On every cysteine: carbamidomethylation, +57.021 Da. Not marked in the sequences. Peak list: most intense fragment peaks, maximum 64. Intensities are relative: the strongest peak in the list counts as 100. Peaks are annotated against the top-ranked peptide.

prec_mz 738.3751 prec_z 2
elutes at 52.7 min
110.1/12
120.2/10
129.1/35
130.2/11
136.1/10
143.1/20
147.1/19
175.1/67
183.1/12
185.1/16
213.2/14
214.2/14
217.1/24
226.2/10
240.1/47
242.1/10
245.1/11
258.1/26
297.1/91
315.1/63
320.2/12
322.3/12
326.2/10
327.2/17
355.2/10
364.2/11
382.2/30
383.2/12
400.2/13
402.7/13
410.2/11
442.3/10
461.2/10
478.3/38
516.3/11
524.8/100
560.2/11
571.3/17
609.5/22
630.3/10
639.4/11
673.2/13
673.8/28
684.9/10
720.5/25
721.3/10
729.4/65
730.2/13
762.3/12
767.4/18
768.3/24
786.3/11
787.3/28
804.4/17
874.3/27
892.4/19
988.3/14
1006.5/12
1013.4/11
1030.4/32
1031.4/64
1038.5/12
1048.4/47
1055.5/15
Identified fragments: {"175.1": "y(1) +R", "478.3": "y(3) +FR", "804.4": "y(6) +PND", "402.7": "y(6)++", "1048.4": "y(8) +PF", "524.8": "y(8)++", "673.8": "y(11)++ +QGI", "258.1": "b(2) +EQ", "315.1": "b(3) +G", "461.2": "y(3)-NH3", "787.3": "y(6)-NH3", "240.1": "b(2)-H2O", "297.1": "b(3)-H2O", "410.2": "b(4)-H2O", "400.2": "a(4)", "729.4": "prec-H2O++", "120.2": "imm F"}
Matches: {"EQGIPFPNDFRR": 0.98}
Monoisotopic mass: 1474.7317 Da
Mass error: +2.7 ppm
Backbone bonds with an ion: 7 of 11
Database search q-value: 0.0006
Precursor neutral mass: 1474.736 Da

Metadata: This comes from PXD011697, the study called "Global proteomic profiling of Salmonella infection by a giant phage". Sample from Salmonella phage SPN3US. The digest was prepared with trypsin. Acquisition was done on Orbitrap Fusion Lumos. MS2 resolution: low (0.5 m/z tolerance).